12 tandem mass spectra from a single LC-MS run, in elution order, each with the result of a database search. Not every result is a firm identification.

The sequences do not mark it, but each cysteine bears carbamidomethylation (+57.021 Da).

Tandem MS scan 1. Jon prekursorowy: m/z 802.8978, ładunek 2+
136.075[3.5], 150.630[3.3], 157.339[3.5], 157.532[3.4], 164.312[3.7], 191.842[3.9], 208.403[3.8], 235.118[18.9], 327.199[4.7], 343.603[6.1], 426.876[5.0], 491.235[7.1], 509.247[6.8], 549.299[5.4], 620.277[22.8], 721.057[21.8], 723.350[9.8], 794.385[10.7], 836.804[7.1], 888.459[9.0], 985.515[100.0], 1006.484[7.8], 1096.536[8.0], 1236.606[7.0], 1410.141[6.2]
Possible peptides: not identified

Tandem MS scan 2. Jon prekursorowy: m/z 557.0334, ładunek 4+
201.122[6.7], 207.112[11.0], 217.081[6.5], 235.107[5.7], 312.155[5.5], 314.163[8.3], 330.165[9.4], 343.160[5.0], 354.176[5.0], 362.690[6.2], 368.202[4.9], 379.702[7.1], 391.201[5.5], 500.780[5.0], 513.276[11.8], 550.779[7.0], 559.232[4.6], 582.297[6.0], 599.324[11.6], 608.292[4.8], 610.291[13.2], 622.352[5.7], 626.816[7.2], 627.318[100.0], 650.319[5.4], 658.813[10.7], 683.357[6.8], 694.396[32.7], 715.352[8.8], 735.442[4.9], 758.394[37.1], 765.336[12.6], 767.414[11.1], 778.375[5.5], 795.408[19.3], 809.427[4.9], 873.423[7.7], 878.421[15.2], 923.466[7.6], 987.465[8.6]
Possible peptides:
1) LRENNPAITDLNDPNRPM(+15.99)K via the M+1 peak, 0.98
Assignments: 217.08 = internal TD, 312.16 = internal ITD-H2O, 314.16 = b5++, 330.17 = internal ITD, 343.16 = internal DLN, 354.18 = b6-NH3++, 362.69 = b6++, 368.20 = internal PNR, 379.70 = y6++, 391.20 = y3+, 513.28 = b4+, 550.78 = y9++, 599.32 = a5+, 608.29 = y10++, 610.29 = b5-NH3+, 626.82 = y11-CH4SO++, 627.32 = b5+, 658.81 = y11++, 683.36 = y12-CH4SO++, 694.40 = y6-CH4SO+, 715.35 = y12++, 758.39 = y6+, 767.41 = a7+, 778.38 = b7-NH3+, 795.41 = b7+, 809.43 = y7-CH4SO+, 873.42 = y7+, 923.47 = y8-CH4SO+, 987.47 = y8+

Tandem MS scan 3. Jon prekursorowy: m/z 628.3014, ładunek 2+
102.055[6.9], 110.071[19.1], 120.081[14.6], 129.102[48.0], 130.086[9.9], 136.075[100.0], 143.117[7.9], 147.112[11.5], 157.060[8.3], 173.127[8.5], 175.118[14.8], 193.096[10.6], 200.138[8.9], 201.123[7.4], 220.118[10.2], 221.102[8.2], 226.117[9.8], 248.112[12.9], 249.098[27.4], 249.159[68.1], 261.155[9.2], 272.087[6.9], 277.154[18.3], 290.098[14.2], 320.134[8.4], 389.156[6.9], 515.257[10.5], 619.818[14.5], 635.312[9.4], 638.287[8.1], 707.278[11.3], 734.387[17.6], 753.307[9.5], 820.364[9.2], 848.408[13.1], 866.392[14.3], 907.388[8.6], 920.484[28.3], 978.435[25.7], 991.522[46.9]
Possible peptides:
1) YIASLSDDENK via the M+1 peak, 0.99
Assignments: 102.06 = E immonium, 129.10 = y1-H2O+, 130.09 = y1-NH3+, 136.08 = Y immonium, 147.11 = y1+, 249.16 = a2+, 261.16 = y2+, 277.15 = b2+, 707.28 = y6+, 820.36 = y7+, 907.39 = y8+, 978.44 = y9+

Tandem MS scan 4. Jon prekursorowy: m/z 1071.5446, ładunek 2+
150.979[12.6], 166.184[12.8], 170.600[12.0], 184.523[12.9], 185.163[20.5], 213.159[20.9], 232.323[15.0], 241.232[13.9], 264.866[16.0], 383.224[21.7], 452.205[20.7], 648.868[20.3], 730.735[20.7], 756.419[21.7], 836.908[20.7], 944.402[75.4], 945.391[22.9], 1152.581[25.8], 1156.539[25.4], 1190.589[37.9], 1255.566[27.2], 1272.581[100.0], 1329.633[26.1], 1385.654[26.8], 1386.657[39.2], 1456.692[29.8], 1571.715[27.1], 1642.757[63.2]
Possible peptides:
1) LVTSVANAITNLSSNEENHK via the M+1 peak, 0.55
2) LVTSVAN(+0.98)AITNLSSNEENHK, 0.35
Assignments (top candidate): 185.16 = a2+, 213.16 = b2+, 383.22 = b4-H2O+, 756.42 = b8+, 944.40 = y8+, 1272.58 = y11+, 1385.65 = y12+, 1386.66 = y12+ M+1, 1456.69 = y13+

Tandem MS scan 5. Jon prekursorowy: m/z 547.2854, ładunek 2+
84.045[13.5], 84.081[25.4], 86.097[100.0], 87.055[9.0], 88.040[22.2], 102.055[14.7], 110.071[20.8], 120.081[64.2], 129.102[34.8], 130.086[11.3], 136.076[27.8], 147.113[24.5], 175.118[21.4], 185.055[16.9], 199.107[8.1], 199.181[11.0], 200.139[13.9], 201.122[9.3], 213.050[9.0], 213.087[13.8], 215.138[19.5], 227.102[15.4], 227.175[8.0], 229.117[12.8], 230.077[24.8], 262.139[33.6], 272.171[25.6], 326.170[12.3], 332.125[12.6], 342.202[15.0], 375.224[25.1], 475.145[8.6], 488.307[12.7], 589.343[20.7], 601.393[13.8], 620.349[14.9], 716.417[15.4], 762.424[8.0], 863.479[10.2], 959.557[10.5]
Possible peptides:
1) DNFDLIIDK via the M+1 peak, 0.99
Assignments: 84.08 = K-NH3 immonium, 86.10 = L/I immonium, 87.06 = N immonium, 88.04 = a1+, 120.08 = F immonium, 129.10 = y1-H2O+, 130.09 = y1-NH3+, 147.11 = y1+, 199.18 = internal LI-CO, 201.12 = internal DL-CO, 213.05 = b2-NH3+, 227.18 = internal LI, 229.12 = internal DL, 230.08 = b2+, 262.14 = y2+, 342.20 = internal DLI, 375.22 = y3+, 475.15 = b4-NH3+, 488.31 = y4+, 601.39 = y5+, 716.42 = y6+, 863.48 = y7+

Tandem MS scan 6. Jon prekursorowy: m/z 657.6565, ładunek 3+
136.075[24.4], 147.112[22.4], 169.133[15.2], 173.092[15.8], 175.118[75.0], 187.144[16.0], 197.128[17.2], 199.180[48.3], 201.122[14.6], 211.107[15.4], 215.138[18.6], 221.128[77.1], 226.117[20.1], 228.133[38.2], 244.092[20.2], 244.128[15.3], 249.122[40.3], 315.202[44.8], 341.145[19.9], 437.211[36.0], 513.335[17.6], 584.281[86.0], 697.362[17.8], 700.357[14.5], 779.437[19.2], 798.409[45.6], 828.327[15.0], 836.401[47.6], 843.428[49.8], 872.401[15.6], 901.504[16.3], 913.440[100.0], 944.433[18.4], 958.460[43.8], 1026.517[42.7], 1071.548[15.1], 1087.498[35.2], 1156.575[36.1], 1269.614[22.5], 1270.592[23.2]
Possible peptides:
1) VQTEDKNEIDTLFFDR via the M+1 peak, 0.98
Assignments: 175.12 = y1+, 211.11 = b2-NH3+, 228.13 = b2+, 437.21 = y3+, 584.28 = y4+, 697.36 = y5+, 798.41 = y6+, 913.44 = y7+, 944.43 = b8+, 1026.52 = y8+, 1269.61 = y10+

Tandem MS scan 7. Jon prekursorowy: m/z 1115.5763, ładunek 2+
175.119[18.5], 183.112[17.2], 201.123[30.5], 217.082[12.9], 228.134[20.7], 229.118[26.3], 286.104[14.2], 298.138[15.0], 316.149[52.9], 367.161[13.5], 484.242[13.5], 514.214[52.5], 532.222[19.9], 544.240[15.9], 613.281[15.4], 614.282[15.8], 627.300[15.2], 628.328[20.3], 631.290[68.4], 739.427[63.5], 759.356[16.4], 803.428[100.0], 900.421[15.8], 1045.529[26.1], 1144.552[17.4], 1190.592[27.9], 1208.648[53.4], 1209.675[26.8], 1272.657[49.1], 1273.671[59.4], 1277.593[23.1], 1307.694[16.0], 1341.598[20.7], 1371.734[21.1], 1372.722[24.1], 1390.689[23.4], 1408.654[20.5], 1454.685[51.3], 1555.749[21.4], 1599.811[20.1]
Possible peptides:
1) DLSSEVVQVNLNQPM(+15.99)AEVLK via the M+1 peak, 0.85
Assignments: 201.12 = a2+, 217.08 = internal SE, 228.13 = internal VQ, 229.12 = b2+, 298.14 = b3-H2O+, 316.15 = b3+, 514.21 = b5-H2O+, 532.22 = b5+, 544.24 = internal PM(+15.99)AEV, 613.28 = b6-H2O+, 614.28 = b6-H2O+ M+1, 631.29 = b6+, 739.43 = y7-CH4SO+, 803.43 = y7+, 1045.53 = y9+, 1272.66 = y11+, 1273.67 = y11+ M+1, 1371.73 = y12+

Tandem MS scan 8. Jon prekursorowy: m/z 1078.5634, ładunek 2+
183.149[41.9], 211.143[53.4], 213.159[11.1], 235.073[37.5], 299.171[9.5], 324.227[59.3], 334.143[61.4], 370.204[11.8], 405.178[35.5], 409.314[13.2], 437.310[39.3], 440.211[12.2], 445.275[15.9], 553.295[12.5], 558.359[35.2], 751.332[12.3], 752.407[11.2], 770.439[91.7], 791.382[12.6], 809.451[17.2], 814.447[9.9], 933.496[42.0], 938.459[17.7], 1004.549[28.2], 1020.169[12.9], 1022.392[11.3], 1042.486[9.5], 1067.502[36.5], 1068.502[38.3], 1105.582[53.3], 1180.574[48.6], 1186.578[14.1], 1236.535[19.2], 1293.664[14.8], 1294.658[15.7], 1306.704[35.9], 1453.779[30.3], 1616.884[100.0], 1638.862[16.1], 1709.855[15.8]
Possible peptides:
1) M(+15.99)SVAINAFTVTAYPDINIAK via the M+1 peak, 0.90
Assignments: 235.07 = b2+, 299.17 = internal AIN, 334.14 = b3+, 370.20 = internal AINA, 405.18 = b4+, 440.21 = internal PDIN, 445.28 = y4+, 553.30 = y10++, 558.36 = y5+, 770.44 = y7+, 933.50 = y8+, 1105.58 = y10+

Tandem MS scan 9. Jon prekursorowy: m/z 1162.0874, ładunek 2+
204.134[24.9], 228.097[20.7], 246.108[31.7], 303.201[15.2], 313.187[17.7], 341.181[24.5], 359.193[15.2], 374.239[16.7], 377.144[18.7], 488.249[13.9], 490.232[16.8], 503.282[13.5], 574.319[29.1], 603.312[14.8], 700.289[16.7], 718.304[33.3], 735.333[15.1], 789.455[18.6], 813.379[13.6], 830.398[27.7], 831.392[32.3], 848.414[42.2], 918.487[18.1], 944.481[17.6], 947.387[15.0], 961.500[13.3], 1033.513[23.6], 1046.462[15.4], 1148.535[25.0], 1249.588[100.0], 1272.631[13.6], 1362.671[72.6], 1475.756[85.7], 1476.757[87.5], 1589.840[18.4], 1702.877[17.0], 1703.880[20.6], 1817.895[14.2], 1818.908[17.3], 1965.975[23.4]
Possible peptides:
1) SGTIFDNILITDDESKAEAVGK, 0.75
Assignments: 204.13 = y2+, 228.10 = b3-H2O+, 246.11 = b3+, 303.20 = y3+, 341.18 = b4-H2O+, 359.19 = b4+, 374.24 = y4+, 377.14 = internal FDN, 488.25 = b5-H2O+, 490.23 = internal IFDN, 503.28 = y5+, 574.32 = y6+, 718.30 = b7-NH3+, 735.33 = b7+, 830.40 = b8-H2O+, 831.39 = b8-NH3+, 848.41 = b8+, 918.49 = y9+, 961.50 = b9+, 1033.51 = y10+, 1148.54 = y11+, 1249.59 = y12+, 1362.67 = y13+, 1475.76 = y14+, 1476.76 = y14+ M+1, 1702.88 = y16+, 1703.88 = y16+ M+1, 1817.90 = y17+, 1818.91 = y17+ M+1

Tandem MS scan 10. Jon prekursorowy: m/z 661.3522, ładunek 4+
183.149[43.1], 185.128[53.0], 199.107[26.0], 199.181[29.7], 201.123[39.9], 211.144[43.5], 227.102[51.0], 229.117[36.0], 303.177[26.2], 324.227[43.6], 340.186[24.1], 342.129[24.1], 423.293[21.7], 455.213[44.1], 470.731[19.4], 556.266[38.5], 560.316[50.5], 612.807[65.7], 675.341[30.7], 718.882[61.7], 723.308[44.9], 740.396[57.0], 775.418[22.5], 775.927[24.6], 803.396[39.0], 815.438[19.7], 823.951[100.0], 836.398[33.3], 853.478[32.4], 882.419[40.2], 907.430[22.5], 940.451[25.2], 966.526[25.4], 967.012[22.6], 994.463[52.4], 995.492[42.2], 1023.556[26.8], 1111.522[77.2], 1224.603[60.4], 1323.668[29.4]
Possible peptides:
1) ALADPELDGLPLLVLGNHQDKEGAR via the M+1 peak, 0.99
Assignments: 183.15 = internal LP-CO, 185.13 = b2+, 199.11 = internal PE-CO, 201.12 = internal LD-CO, 211.14 = internal LP, 227.10 = internal PE, 229.12 = internal LD, 303.18 = y3+, 324.23 = internal LPL, 340.19 = internal PEL, 342.13 = internal DPE, 423.29 = internal PLLV, 455.21 = internal DPEL, 470.73 = y8++, 556.27 = y10++, 560.32 = y5+, 612.81 = y11++, 675.34 = y6+, 718.88 = y13++, 775.42 = y14++, 775.93 = y14++ M+1, 803.40 = y7+, 815.44 = y15-NH3++, 823.95 = y15++, 882.42 = b9+, 940.45 = y8+, 966.53 = y18++, 995.49 = b10+, 1111.52 = y10+, 1224.60 = y11+, 1323.67 = y12+

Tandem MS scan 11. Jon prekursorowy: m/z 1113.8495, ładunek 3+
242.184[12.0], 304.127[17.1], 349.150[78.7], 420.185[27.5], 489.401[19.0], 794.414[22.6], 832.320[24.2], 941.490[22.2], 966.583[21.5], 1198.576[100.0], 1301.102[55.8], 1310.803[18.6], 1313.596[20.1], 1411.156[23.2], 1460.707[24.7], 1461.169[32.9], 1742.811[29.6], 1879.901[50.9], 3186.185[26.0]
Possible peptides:
1) SNFAVGYSTGDFTLHTN(+0.98)VNDGAEFGASIYQR, 0.55
2) SNFAVGYSTGDFTLHTNVN(+0.98)DGAEFGASIYQR, 0.25
Assignments (top candidate): 349.15 = b3+, 420.19 = b4+, 794.41 = y7+, 941.49 = y8+, 1198.58 = y11+, 1301.10 = y24++, 1313.60 = y12+, 1411.16 = y26++, 1742.81 = y16+

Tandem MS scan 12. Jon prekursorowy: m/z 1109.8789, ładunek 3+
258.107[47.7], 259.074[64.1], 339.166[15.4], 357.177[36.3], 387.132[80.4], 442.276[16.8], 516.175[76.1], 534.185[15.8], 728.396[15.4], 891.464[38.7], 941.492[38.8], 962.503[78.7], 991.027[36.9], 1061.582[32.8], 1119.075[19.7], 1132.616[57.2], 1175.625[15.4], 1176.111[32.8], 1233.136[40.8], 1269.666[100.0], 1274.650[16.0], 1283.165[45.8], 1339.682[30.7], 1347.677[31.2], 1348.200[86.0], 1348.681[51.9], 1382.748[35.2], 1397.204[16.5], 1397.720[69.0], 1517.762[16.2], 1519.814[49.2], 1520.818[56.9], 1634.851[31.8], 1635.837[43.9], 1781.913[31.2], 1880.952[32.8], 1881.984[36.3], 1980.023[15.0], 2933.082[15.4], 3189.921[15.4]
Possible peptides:
1) EM(+15.99)QEVETNLQEVVFDHLHAVAYQGTPLGR via the M+1 peak, 0.99
Assignments: 258.11 = internal QE, 259.07 = b2-H2O+, 339.17 = internal QEV-H2O, 357.18 = internal QEV, 387.13 = b3-H2O+, 442.28 = y4+, 516.18 = b4-H2O+, 534.19 = b4+, 728.40 = y7+, 891.46 = y8+, 962.50 = y9+, 1061.58 = y10+, 1119.08 = y20++, 1132.62 = y11+, 1175.63 = y21++, 1269.67 = y12+, 1274.65 = y23-NH3++, 1283.17 = y23++, 1347.68 = y24++, 1382.75 = y13+, 1397.20 = y25++, 1519.81 = y14+, 1520.82 = y14+ M+1, 1634.85 = y15+, 1781.91 = y16+, 1880.95 = y17+, 1980.02 = y18+

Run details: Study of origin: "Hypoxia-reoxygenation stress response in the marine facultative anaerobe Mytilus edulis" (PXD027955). The sample derives from Mytilus edulis. Sample details: material: digestive gland mitochondria; extract: phosphoprotein enrichment; treatment: normoxic control. Proteins were cut into peptides with trypsin. Source instrument: Q Exactive.